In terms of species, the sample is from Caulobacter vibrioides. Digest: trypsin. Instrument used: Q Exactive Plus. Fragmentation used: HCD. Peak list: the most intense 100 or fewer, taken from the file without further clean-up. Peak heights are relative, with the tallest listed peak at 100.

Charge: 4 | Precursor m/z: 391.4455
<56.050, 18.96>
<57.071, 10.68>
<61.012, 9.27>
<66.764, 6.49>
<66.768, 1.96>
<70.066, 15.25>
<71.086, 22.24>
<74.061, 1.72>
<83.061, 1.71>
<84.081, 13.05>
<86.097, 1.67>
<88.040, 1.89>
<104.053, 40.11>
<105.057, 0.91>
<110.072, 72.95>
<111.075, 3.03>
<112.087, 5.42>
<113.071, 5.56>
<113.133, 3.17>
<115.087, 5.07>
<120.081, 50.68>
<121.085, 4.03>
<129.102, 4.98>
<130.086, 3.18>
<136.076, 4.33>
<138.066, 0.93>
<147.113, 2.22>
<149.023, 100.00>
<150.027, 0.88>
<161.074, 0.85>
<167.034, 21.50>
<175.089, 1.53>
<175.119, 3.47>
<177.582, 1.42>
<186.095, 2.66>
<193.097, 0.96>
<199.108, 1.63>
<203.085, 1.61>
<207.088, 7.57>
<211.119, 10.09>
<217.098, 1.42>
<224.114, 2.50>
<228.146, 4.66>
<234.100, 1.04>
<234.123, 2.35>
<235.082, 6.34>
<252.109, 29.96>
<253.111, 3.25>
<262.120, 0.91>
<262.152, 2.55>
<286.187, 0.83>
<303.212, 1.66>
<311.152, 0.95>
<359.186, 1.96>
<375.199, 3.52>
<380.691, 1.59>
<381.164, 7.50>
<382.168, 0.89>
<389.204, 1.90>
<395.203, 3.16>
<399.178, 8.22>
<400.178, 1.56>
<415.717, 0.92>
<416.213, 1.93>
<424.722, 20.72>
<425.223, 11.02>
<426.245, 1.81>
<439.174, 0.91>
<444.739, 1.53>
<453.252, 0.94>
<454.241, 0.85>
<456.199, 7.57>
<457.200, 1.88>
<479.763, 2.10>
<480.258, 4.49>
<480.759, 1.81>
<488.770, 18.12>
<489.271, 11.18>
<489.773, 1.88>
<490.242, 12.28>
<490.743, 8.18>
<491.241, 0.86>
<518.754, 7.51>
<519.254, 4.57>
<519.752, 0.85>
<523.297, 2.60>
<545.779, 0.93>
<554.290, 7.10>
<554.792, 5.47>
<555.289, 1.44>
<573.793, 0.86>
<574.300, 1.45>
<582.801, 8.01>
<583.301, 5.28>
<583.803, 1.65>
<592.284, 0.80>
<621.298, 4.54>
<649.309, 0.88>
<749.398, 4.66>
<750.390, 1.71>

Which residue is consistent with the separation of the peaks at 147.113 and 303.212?
The match is arginine (R): gap 156.099, residue mass 156.101.

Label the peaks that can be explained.
147.113 → y1 +K
74.061 → y1++
303.212 → y2 +R
523.297 → y4 +GY
262.152 → y4++
749.398 → y6 +PE
375.199 → y6++
453.252 → y7++ +R
488.770 → y8++ +A
554.290 → y9++ +M
582.801 → y10++ +G
252.109 → b2 +HN
399.178 → b3 +F
456.199 → b4 +G
129.102 → y1-H2O
130.086 → y1-NH3
286.187 → y2-NH3
444.739 → y7-NH3++
479.763 → y8-H2O++
480.258 → y8-NH3++
545.779 → y9-NH3++
573.793 → y10-H2O++
234.100 → b2-H2O
235.082 → b2-NH3
381.164 → b3-H2O
439.174 → b4-NH3
224.114 → a2
175.089 → internal MA-CO
203.085 → internal MA
228.146 → internal AR
234.123 → internal NF-CO
262.120 → internal NF
359.186 → internal MAR
454.241 → internal ARPE
70.066 → imm P
84.081 → imm K-NH3
104.053 → imm M
110.072 → imm H
112.087 → imm R-NH3
120.081 → imm F
136.076 → imm Y
105.057 → imm M 13C
111.075 → imm H 13C
121.085 → imm F 13C
253.111 → b2 13C
382.168 → b3-H2O 13C
400.178 → b3 13C
457.200 → b4 13C
480.759 → y8-NH3++ 13C
489.271 → y8++ 13C
489.773 → y8++ 13C2
554.792 → y9++ 13C
555.289 → y9++ 13C2
583.301 → y10++ 13C
583.803 → y10++ 13C2

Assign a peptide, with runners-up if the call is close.
HNFGMARPEGYRK
Confidence: confident, 99%
Competing matches: none in contention

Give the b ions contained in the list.
b2, b3 and b4.

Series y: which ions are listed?
y1, y2, y4, y6, y7, y8, y9 and y10.

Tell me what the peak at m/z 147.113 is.
The ion y1 accounts for m/z 147.113: the last residue (K), charge 1+.